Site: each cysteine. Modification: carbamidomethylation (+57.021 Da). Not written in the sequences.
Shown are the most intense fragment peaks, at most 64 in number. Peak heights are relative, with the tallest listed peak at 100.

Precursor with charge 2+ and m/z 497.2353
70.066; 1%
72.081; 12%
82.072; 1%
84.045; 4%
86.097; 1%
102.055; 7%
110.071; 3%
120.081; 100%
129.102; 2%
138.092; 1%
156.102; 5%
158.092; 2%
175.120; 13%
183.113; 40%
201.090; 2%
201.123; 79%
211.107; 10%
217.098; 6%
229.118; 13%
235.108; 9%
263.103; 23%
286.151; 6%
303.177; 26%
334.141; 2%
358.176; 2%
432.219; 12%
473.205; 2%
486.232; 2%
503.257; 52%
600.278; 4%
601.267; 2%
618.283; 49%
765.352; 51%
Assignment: EVFDAEQR
Posterior probability: 0.99
Formula: C42H64N12O16; Matched intensity: 88%; Backbone bonds with an ion: 6 of 7; Protein match: Catalase (NMQ05_17620, A0ACD4B5A3); Position in protein: 434-441; Precursor neutral mass: 992.456 Da; Residues the ladder does not order: E1-V2
Marked peaks: 72.081 = immonium V, 84.045 = immonium E-H2O, 102.055 = a1, 120.081 = immonium F, 158.092 = y1-NH3, 175.120 = y1, 201.123 = a2, 211.107 = b2-H2O, 229.118 = b2, 235.108 = internal-FD-CO, 263.103 = internal-FD, 286.151 = y2-NH3, 303.177 = y2, 334.141 = internal-FDA, 358.176 = b3-H2O, 432.219 = y3, 473.205 = b4-H2O, 486.232 = y4-NH3, 503.257 = y4, 600.278 = y5-H2O, 618.283 = y5, 765.352 = y6

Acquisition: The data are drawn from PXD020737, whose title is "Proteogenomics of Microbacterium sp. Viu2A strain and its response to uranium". Species of origin: Microbacterium sp. Recorded for this sample: strain: Viu2A. For digestion, trypsin was used. The spectra were recorded on Q Exactive HF.